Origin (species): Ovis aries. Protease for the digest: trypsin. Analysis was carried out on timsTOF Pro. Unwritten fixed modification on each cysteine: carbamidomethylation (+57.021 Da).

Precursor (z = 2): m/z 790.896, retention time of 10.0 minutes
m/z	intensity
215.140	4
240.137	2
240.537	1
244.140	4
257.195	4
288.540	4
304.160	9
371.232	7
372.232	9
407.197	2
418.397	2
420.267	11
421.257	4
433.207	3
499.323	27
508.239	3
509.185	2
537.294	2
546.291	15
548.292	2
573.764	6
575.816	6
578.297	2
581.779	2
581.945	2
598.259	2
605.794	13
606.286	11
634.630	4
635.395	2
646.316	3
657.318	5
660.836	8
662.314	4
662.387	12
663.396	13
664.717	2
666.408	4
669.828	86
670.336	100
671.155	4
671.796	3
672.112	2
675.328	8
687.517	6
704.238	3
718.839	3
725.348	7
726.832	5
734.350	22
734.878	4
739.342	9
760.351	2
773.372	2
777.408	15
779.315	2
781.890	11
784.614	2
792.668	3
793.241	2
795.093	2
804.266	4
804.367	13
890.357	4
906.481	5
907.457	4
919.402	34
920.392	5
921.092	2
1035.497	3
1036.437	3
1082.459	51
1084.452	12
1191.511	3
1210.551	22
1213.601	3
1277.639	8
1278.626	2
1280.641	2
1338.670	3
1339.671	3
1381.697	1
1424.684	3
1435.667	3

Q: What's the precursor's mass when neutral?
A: That works out to 1579.777 Da: (m/z − 1.00728) × 2.

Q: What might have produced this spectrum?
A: IEKKYDEELEER
Chance of being right: 99%

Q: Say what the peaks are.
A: y2 (304.160) | y3 (433.207) | y4 (546.291) | y5 (675.328) | y6 (804.367) | y7 (919.402) | y8 (1082.459) | y9 (1210.551) | y9(2+) (605.794) | y10 (1338.670) | y10(2+) (669.828) | y11(2+) (734.350) | b3 (371.232) | b4 (499.323) | b5 (662.387) | b6 (777.408) | b8 (1035.497) | b10 (1277.639) | y5-H2O (657.318) | y10-H2O(2+) (660.836) | y11-H2O(2+) (725.348) | a2 (215.140) | prec-H2O(2+) (781.890) | KK internal (257.195) | y10 isotope (1339.671)